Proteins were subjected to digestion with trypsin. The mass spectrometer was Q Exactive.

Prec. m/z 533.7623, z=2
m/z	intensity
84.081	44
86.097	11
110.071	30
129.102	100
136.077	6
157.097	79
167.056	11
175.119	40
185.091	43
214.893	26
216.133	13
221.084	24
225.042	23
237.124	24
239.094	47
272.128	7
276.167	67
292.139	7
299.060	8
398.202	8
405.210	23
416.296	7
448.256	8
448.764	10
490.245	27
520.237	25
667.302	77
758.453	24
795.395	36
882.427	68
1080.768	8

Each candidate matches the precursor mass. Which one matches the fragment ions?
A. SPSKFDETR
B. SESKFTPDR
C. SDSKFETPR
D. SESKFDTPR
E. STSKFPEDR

A, peptide SPSKFDETR. Matched b and y fragment ions: 11 for A, 2 for B, 2 for C, 2 for D and 2 for E.

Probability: 99%
Fragment annotation: a2+ (157.10); y5+ (667.30); y7+ (882.43); y2+ (276.17); K-NH3 immonium (84.08); b2+ (185.09); y1+ (175.12); y6+ (795.40); y8++ (490.25); y4+ (520.24); y3+ (405.21); int(SK) (216.13); y6++ (398.20); b3+ (272.13)